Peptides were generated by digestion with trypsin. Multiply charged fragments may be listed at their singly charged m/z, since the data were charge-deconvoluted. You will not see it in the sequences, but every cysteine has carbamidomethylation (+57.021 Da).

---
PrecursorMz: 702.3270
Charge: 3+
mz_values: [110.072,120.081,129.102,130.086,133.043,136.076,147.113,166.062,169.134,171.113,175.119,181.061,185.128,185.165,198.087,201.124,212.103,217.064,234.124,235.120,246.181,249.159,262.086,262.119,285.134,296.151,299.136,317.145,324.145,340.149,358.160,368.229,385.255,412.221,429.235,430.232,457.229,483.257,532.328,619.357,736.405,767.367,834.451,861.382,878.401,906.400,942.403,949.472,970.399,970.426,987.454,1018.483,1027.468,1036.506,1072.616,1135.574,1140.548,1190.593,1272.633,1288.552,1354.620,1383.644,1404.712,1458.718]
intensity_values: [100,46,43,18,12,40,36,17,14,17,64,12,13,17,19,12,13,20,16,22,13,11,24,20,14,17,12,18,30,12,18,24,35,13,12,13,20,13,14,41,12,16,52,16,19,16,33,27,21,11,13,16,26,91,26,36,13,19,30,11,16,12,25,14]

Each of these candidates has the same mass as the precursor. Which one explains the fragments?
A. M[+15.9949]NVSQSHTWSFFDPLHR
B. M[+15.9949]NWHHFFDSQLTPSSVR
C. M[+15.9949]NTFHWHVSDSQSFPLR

The answer is C.

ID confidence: almost certain
Assigned peaks: imm(H) at 110.072, imm(F) at 120.081, y1 at 175.119, b2-64 at 198.087, b2 at 262.086, internal FH at 285.134, internal HW-28 at 296.151, b3-64 at 299.136, internal HW at 324.145, y3-17 at 368.229, y3 at 385.255, y4 at 532.328, y5 at 619.357, y7 at 834.451, b7-64 at 906.400, a7 at 942.403, y8 at 949.472, b7 at 970.399, y9 at 1036.506, y10 at 1135.574, y11 at 1272.633, y12 at 1458.718